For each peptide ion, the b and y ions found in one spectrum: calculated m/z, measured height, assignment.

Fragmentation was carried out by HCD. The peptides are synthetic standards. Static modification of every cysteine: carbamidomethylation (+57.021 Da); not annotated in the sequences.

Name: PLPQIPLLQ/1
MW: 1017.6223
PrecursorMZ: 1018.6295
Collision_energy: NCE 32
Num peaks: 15
147.076 5 y(1)
211.144 37 b(2)
260.160 31 y(2)
308.197 6 b(3)
373.245 3 y(3)
436.255 78 b(4)
470.297 100 y(4)
549.340 56 b(5)
583.381 14 y(5)
646.392 5 b(6)
711.440 1 y(6)
759.476 6 b(7)
808.493 13 y(7)
872.560 3 b(8)
921.577 1 y(8)

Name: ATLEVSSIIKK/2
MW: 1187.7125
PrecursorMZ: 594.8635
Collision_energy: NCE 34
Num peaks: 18
147.113 13 y(1)
173.092 34 b(2)
275.208 34 y(2)
286.176 5 b(3)
387.758 4 y(7)(2+)
388.292 22 y(3)
415.219 20 b(4)
452.279 5 y(8)(2+)
501.376 6 y(4)
508.821 26 y(9)(2+)
514.287 4 b(5)
559.345 10 y(10)(2+)
588.408 15 y(5)
675.440 82 y(6)
774.508 98 y(7)
903.551 100 y(8)
1016.635 49 y(9)
1117.683 3 y(10)

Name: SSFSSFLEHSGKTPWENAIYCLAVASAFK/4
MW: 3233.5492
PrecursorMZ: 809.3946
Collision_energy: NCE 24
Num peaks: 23
147.113 24 y(1)
175.071 21 b(2)
294.181 12 y(2)
365.218 9 y(3)
452.250 26 y(4)
483.758 14 y(9)(2+)
523.287 37 y(5)
565.289 35 y(10)(2+)
622.356 54 y(6)
641.295 19 b(17)(3+)
664.974 30 b(18)(3+)
693.393 97 y(7)
702.669 19 b(19)(3+)
806.477 59 y(8)
904.418 9 b(16)(2+)
966.508 69 y(9)
971.813 24 y(26)(3+)
996.958 100 b(18)(2+)
1020.836 22 y(27)(3+)
1053.500 78 b(19)(2+)
1129.571 89 y(10)
1135.032 37 b(20)(2+)
1215.047 21 b(21)(2+)